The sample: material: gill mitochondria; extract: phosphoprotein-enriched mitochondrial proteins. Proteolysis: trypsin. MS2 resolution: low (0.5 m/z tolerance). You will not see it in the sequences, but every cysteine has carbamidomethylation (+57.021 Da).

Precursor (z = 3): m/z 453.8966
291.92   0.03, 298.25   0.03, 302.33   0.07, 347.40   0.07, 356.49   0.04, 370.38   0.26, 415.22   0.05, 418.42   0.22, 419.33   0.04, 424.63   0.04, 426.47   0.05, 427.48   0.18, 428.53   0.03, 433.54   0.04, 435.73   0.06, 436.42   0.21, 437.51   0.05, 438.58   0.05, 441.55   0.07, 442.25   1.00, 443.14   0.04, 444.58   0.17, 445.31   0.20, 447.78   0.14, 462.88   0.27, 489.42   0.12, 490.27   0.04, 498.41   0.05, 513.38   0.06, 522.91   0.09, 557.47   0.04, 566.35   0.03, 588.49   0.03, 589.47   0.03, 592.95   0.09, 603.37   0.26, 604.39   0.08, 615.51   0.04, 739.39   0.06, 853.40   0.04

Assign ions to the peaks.
347.40  y3 +TVK
418.42  y4 +A
489.42  y5 +A
603.37  y6 +N
302.33  y6++
522.91  y10++
436.42  b8++
298.25  b3-H2O
513.38  b5-H2O
370.38  b7-H2O++
427.48  b8-H2O++
462.88  b9-H2O++
419.33  y4 13C
490.27  y5 13C
604.39  y6 13C

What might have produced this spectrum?
EGEKSPENAATVK
Probability correct: 99%
Other candidates: none

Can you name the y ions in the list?
y3, y4, y5, y6 and y10.

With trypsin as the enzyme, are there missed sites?
Uncut after K4; total 1.

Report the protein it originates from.
5'-AMP-activated protein kinase subunit beta-1 (A0A8W8HT89), residues 129 to 141 (shared; other genes: 2).